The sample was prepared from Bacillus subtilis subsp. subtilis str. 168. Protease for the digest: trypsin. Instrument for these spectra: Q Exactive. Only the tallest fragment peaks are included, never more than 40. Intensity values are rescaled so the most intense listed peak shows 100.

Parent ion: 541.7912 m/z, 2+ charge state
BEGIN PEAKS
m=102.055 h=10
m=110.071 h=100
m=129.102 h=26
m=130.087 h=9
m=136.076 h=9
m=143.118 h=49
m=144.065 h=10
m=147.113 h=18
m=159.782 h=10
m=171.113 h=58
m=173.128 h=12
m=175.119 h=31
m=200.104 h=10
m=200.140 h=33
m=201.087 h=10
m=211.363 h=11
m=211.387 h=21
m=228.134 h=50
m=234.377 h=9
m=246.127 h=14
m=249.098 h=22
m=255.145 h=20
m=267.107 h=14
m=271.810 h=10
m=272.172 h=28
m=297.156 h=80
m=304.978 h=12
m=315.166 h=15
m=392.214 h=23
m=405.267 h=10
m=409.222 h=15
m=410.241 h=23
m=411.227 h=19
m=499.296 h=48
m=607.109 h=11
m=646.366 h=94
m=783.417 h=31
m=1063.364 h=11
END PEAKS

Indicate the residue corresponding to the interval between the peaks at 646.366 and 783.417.
The gap amounts to 137.051; the matching residue is histidine (H) at residue mass 137.059.

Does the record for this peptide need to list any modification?
No, none.

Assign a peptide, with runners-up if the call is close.
  VAEHFNLPR (prob. 0.99)

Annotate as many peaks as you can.
102.055: Imm-E
110.071: Imm-H
143.118: a2
171.113: b2
175.119: y1
200.140: internal NL-28
201.087: internal AE
228.134: internal NL
249.098: internal EH-18
255.145: y2-17
267.107: internal EH
272.172: y2
392.214: y6^2
499.296: y4
646.366: y5
783.417: y6

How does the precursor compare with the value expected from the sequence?
The calculated m/z comes out at 541.7907, for an error of +0.9 ppm.

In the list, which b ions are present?
b2.

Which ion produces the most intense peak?
The m/z 110.071 peak is Imm-H, meaning the immonium ion of histidine.